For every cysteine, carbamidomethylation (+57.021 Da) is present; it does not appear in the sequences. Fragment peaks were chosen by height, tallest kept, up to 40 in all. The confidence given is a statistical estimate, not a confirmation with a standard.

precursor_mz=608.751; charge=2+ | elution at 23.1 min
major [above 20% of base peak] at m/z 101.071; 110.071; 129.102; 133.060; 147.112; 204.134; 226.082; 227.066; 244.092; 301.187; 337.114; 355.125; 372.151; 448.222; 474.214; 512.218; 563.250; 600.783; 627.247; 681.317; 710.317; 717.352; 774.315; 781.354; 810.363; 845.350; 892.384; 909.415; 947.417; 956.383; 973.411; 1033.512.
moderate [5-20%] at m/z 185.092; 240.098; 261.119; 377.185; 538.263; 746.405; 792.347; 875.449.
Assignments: {"101.071": "immonium Q", "129.102": "y1-H2O", "147.112": "y1", "226.082": "b2-H2O", "227.066": "b2-NH3", "244.092": "b2", "355.125": "b3-NH3", "372.151": "b3", "377.185": "y3-CH4SO", "448.222": "y4-CH4SO", "512.218": "y4", "563.250": "y5-CH4SO", "627.247": "y5", "710.317": "y6-CH4SO", "774.315": "y6", "781.354": "y7-CH4SO", "845.350": "y7", "909.415": "y8-CH4SO", "956.383": "y8-NH3", "973.411": "y8"}
Peptide candidates:
1) DQQAFDAM(ox)M(ox)K [0.99]
Share of listed intensity explained: 56% | Bonds covered: 6 of 9 | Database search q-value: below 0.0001 | Order not shown by the fragments: D1-Q2, A7-M9
Likely interfering peptide: SPSAESGTSIPGK [z=2] - b2 185.092, y2 204.134, y3 301.187, y8 746.405, y9 875.449, y11 1033.512

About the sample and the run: Species: Prevotella intermedia ATCC 25611 = DSM 20706. The sample: strain: ATCC 25611. Proteolytic enzyme: trypsin. The peptides were measured on Orbitrap Fusion Lumos.